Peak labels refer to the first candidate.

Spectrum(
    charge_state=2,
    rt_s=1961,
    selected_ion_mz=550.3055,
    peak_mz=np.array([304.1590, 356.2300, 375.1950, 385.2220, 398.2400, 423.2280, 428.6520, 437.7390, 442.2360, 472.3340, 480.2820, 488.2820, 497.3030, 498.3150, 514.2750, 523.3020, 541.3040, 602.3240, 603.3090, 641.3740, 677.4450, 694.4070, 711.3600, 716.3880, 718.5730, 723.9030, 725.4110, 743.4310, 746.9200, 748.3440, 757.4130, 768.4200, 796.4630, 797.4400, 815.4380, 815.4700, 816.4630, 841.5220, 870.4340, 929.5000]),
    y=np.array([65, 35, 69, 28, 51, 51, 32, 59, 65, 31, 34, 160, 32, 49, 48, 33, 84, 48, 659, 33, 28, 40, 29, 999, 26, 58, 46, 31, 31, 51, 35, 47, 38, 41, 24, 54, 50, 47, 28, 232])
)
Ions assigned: 304.1590 y2; 375.1950 y3; 488.2820 y4; 603.3090 y5; 716.3880 y6; 815.4700 y7; 929.5000 y8; 497.3030 b5; 725.4110 b7; 796.4630 b8; 797.4400 y7-H2O; 480.2820 b5-NH3; 541.3040 parent-H2O 2+
Rank 1: GLNVLDIAER [0.99]
Mods: none
Elemental formula: C47H82N14O16
Calculated monoisotopic mass: 1098.6033 Da
Mass error: -6.2 ppm
Matched intensity: 70%
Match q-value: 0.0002
Order not fixed by the main ion series: G1-L2, E9-R10

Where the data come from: The sample was sourced from Nicotiana benthamiana. Agroinfiltrated leaves; biotin 200 µM for 6 h; RIPA lysis, desalting, streptavidin bead enrichment, on-bead trypsin digestion; nanoElute 2 with timsTOF Pro 2, DDA. Anti-Flag immunoprecipitation runs on Q Exactive Plus. Sample details: material: leaf; treatment: TurboID-EYFP-p14 (bait); extract: streptavidin enrichment of biotinylated proteins; dose: 200 µM biotin; time: 40 h post-infiltration plus 6 h biotin; method: timsTOF Pro 2, DDA. The proteins underwent trypsin digestion.